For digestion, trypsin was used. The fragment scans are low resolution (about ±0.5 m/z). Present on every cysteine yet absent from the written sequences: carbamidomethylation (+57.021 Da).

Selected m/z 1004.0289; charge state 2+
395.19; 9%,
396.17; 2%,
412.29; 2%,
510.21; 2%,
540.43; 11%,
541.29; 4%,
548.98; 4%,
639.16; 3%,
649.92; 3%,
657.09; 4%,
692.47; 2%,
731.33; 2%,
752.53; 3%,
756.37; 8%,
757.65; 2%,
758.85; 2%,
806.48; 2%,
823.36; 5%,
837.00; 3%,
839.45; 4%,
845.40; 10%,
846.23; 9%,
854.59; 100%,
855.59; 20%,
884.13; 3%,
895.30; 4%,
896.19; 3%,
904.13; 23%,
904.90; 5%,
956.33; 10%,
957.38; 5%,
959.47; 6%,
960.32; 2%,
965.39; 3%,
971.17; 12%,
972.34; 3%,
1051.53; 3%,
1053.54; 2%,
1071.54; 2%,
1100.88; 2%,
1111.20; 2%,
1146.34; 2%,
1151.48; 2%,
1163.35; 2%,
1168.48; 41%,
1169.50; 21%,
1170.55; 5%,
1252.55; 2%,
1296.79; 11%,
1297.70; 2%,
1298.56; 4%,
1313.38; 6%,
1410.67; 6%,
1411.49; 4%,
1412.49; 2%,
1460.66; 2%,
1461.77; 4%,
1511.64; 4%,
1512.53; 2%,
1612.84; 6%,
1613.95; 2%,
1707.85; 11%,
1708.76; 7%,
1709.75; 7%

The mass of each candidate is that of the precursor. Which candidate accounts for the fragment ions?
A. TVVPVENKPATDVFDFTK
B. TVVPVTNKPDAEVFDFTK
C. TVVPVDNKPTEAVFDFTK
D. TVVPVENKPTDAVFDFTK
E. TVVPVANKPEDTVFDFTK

Chosen: B (TVVPVTNKPDAEVFDFTK). Per candidate, the matched b and y ions number 11 for A, 17 for B, 12 for C, 10 for D and 11 for E.

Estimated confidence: almost certain, 99%
Annotation: y3 at 395.19, y3 isotope at 396.17, y4 at 510.21, y6 at 756.37, b8 at 839.45, y15-H2O++ at 845.40, y15++ at 854.59, y16++ at 904.13, y8 at 956.33, y8 isotope at 957.38, b10 at 1051.53, y9-H2O at 1053.54, y9 at 1071.54, y10-NH3 at 1151.48, y10 at 1168.48, y10 isotope at 1169.50, y11 at 1296.79, y11 isotope at 1297.70, y12 at 1410.67, y12 isotope at 1411.49, y13 at 1511.64, y13 isotope at 1512.53, b15 at 1612.84, b15 isotope at 1613.95, y15 at 1707.85, y15 isotope at 1708.76